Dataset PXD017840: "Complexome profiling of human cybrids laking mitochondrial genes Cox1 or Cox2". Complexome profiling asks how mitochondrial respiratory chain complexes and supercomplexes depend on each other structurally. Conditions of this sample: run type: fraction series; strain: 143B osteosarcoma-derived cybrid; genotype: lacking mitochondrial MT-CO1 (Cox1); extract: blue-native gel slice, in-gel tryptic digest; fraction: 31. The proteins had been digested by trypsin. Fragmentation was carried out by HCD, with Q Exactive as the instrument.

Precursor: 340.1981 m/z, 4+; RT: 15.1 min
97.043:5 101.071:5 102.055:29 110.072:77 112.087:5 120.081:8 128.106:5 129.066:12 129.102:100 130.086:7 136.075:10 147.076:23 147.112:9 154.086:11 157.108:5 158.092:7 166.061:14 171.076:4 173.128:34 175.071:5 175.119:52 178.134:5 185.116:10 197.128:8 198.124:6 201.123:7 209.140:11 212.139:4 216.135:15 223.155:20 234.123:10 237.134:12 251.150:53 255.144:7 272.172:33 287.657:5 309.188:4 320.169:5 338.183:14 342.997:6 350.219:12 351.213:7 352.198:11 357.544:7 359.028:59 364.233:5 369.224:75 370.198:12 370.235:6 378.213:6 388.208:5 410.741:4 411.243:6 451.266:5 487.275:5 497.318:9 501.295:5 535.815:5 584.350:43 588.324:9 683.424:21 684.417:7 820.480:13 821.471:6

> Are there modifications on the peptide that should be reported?
No reportable modification.

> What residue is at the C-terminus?
R, that is, arginine.

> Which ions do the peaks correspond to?
- 175.119: y1
- 272.172: y2
- 369.224: y3
- 185.116: y3++
- 497.318: y4
- 584.350: y5
- 683.424: y6
- 820.480: y7
- 410.741: y7++
- 535.815: y9++
- 357.544: y9+++
- 175.071: b2
- 338.183: b6++
- 157.108: y1-H2O
- 158.092: y1-NH3
- 255.144: y2-NH3
- 351.213: y3-H2O
- 352.198: y3-NH3
- 147.076: a2
- 173.128: int SL-CO
- 198.124: int SK-H2O
- 201.123: int SL
- 209.140: int HV-CO
- 216.135: int SK
- 223.155: int LH-CO
- 237.134: int HV
- 251.150: int LH
- 350.219: int LHV
- 364.233: int LHL
- 388.208: int HLH
- 451.266: int SLHL
- 487.275: int HLHV
- 501.295: int LHLH
- 110.072: immonium H
- 112.087: immonium R-NH3

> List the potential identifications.
  SSLHLHVSKPPR - near certain